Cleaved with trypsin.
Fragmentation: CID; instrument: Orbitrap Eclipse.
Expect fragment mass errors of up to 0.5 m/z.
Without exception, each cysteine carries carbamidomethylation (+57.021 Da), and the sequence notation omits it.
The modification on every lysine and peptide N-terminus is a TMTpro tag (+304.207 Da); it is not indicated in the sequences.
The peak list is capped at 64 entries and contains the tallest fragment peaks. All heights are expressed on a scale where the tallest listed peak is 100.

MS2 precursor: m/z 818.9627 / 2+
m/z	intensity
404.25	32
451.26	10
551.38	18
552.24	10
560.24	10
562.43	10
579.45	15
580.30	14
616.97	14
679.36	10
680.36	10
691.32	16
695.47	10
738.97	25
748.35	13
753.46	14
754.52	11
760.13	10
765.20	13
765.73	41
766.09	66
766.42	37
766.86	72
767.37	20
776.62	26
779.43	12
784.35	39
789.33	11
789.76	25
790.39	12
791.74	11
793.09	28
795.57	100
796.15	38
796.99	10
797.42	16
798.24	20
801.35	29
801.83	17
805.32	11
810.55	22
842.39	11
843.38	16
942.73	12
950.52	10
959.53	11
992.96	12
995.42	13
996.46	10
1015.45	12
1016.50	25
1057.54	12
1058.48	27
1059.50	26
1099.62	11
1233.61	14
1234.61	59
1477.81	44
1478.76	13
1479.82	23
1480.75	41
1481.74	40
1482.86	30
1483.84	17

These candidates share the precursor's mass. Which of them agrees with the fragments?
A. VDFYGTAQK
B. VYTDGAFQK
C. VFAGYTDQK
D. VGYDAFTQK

Best fit: C
Count the b and y ions that match: 7 for A, 7 for B, 11 for C and 9 for D.

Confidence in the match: 0.99
Annotated peaks: 404.25 b1, 451.26 y1, 551.38 b2, 579.45 y2, 679.36 b4, 795.57 y4, 842.39 b5, 1015.45 y6, 1058.48 b7, 1233.61 y8